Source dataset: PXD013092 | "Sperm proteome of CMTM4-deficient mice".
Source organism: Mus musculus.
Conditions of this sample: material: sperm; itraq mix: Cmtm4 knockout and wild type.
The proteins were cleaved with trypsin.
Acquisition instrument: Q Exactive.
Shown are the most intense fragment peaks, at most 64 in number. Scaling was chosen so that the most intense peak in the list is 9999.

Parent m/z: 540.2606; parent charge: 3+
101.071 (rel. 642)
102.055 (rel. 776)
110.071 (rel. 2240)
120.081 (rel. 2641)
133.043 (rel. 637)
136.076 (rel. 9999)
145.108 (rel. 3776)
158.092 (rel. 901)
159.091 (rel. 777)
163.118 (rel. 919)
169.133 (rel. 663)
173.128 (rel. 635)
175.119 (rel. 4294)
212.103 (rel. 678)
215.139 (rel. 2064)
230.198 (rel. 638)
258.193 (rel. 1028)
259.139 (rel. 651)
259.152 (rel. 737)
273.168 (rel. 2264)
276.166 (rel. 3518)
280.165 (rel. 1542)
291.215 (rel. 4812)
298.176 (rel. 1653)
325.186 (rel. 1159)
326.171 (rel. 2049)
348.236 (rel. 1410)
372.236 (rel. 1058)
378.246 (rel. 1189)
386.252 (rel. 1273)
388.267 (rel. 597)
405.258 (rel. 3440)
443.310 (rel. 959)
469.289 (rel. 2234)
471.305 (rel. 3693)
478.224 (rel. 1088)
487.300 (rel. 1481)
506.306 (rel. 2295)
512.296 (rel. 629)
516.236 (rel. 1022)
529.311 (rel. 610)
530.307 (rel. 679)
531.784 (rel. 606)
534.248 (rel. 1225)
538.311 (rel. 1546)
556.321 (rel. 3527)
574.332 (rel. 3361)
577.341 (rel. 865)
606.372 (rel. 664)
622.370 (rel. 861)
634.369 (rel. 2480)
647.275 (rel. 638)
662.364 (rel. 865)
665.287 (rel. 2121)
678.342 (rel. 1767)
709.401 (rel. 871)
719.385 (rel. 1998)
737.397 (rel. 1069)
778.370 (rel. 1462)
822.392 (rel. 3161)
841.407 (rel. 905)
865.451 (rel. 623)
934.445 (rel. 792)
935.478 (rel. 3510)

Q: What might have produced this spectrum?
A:
* (+144.10)-QC(+57.02)TMIYSISDTR | confident, 99%

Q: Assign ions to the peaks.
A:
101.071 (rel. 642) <imm Q>
102.055 (rel. 776) <n/a>
110.071 (rel. 2240) <n/a>
120.081 (rel. 2641) <n/a>
133.043 (rel. 637) <imm C(cam)>
136.076 (rel. 9999) <imm Y>
145.108 (rel. 3776) <cleaved tag>
158.092 (rel. 901) <y1-NH3>
159.091 (rel. 777) <n/a>
163.118 (rel. 919) <n/a>
169.133 (rel. 663) <n/a>
173.128 (rel. 635) <n/a>
175.119 (rel. 4294) <y1>
212.103 (rel. 678) <n/a>
215.139 (rel. 2064) <n/a>
230.198 (rel. 638) <n/a>
258.193 (rel. 1028) <n/a>
259.139 (rel. 651) <y2-NH3>
259.152 (rel. 737) <n/a>
273.168 (rel. 2264) <b1>
276.166 (rel. 3518) <y2>
280.165 (rel. 1542) <n/a>
291.215 (rel. 4812) <n/a>
298.176 (rel. 1653) <n/a>
325.186 (rel. 1159) <n/a>
326.171 (rel. 2049) <n/a>
348.236 (rel. 1410) <n/a>
372.236 (rel. 1058) <n/a>
378.246 (rel. 1189) <n/a>
386.252 (rel. 1273) <n/a>
388.267 (rel. 597) <n/a>
405.258 (rel. 3440) <n/a>
443.310 (rel. 959) <n/a>
469.289 (rel. 2234) <n/a>
471.305 (rel. 3693) <n/a>
478.224 (rel. 1088) <y4>
487.300 (rel. 1481) <n/a>
506.306 (rel. 2295) <n/a>
512.296 (rel. 629) <n/a>
516.236 (rel. 1022) <b3-H2O>
529.311 (rel. 610) <n/a>
530.307 (rel. 679) <n/a>
531.784 (rel. 606) <n/a>
534.248 (rel. 1225) <b3>
538.311 (rel. 1546) <n/a>
556.321 (rel. 3527) <n/a>
574.332 (rel. 3361) <n/a>
577.341 (rel. 865) <n/a>
606.372 (rel. 664) <n/a>
622.370 (rel. 861) <n/a>
634.369 (rel. 2480) <n/a>
647.275 (rel. 638) <b4-H2O>
662.364 (rel. 865) <n/a>
665.287 (rel. 2121) <b4>
678.342 (rel. 1767) <y6>
709.401 (rel. 871) <n/a>
719.385 (rel. 1998) <n/a>
737.397 (rel. 1069) <n/a>
778.370 (rel. 1462) <b5>
822.392 (rel. 3161) <n/a>
841.407 (rel. 905) <y7>
865.451 (rel. 623) <n/a>
934.445 (rel. 792) <n/a>
935.478 (rel. 3510) <n/a>

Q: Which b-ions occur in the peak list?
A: b1, b3, b4 and b5.